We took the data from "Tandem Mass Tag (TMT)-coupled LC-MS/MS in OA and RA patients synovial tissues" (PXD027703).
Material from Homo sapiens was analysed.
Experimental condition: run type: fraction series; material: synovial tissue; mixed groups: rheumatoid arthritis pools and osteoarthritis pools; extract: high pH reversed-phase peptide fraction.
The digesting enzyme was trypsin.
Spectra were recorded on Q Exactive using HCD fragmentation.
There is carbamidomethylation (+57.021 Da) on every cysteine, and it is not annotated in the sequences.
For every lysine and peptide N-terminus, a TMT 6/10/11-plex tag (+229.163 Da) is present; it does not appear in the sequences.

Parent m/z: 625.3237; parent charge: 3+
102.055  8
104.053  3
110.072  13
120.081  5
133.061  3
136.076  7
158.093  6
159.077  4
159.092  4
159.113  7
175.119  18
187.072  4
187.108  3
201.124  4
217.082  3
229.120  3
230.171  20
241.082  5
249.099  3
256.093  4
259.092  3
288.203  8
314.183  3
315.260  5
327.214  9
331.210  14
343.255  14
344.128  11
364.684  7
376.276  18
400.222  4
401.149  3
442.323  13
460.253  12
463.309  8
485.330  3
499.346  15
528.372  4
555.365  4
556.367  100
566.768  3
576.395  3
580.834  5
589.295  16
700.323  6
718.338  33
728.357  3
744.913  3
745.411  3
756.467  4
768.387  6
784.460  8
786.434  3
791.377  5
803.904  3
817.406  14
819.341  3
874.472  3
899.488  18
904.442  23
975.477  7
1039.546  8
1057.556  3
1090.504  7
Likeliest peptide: LVGGPMDASVEEEGVR (confidence 99%)
Mods: only the fixed ones; Chemical formula: C76[13C]4H133N20[15N]O28S; Calculated mass: 1872.9454 Da; Explained intensity: 75%; Bond coverage: 13 of 15; Taxon: Homo sapiens; Observed mass: 1872.949 Da; Order not shown by the fragments: P5-M6, G14-V15
Peak annotations:
- 175.12: y1
- 331.21: y3
- 460.25: y4
- 589.30: y5
- 718.34: y6
- 817.41: y7
- 904.44: y8
- 975.48: y9
- 1090.50: y10
- 343.26: b1
- 442.32: b2
- 499.35: b3
- 556.37: b4
- 784.46: b6
- 899.49: b7
- 1057.56: b9
- 158.09: y1-NH3
- 314.18: y3-NH3
- 700.32: y6-H2O
- 1039.55: b9-H2O
- 315.26: a1
- 528.37: a4
- 756.47: a6
- 159.08: AS internal
- 159.11: SV-CO internal
- 187.07: DA internal
- 187.11: SV internal
- 201.12: VE-CO internal
- 229.12: VE internal
- 241.08: EE-H2O internal
- 259.09: EE internal
- 344.13: PMD internal
- 401.15: GPMD internal
- 102.06: imm. E
- 104.05: imm. M
- 230.17: intact tag